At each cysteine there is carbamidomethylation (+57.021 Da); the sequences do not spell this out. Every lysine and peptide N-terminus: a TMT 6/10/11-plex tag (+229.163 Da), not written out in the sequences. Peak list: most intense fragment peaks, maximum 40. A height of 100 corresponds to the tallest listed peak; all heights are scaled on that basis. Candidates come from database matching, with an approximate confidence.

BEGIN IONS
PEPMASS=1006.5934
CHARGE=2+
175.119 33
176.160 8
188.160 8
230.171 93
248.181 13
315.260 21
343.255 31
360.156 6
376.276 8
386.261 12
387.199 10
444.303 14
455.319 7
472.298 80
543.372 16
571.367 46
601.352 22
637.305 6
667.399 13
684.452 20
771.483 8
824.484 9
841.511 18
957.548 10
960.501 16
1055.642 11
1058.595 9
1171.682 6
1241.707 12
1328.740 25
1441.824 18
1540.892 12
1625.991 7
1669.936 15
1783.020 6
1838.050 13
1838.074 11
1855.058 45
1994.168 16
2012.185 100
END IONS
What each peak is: 175.119 [y1 +R], 387.199 [y3 +PD], 841.511 [y5 +PK], 1055.642 [y7 +TL], 1241.707 [y9 +GE], 1328.740 [y10 +S], 1441.824 [y11 +I], 1540.892 [y12 +V], 1669.936 [y13 +E], 343.255 [b1 +L], 472.298 [b2 +E], 571.367 [b3 +V], 684.452 [b4 +I], 771.483 [b5 +S], 957.548 [b7 +GE], 1058.595 [b8 +T], 1171.682 [b9 +L], 1625.991 [b11 +PK], 1838.074 [b13 +PD], 824.484 [y5-NH3], 315.260 [a1], 444.303 [a2], 543.372 [a3], 2012.185 [p], 455.319 [int PK], 667.399 [int PKPD], 230.171 [tag ion]
Peptide matches:
1. LEVISGETLPKPDR - almost certain
Precursor error: +0.2 ppm
Share of listed intensity explained: 78%
Bonds covered: 10 of 13
Precursor neutral mass: 2011.172 Da
Termini: one end was not made by the enzyme
Order not shown by the fragments: G6-E7, P10-K11, P12-D13

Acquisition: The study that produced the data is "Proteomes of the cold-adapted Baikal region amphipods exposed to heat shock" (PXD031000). Conditions of this sample: organism: Eulimnogammarus verrucosus; material: whole body; mixed conditions: heat shock (24.6 °C, 24 h), control 6 °C before and after exposition, pooled reference. Cleaved with trypsin. Spectra were acquired on Q Exactive. Note that fragments of known charge are reported as if singly charged.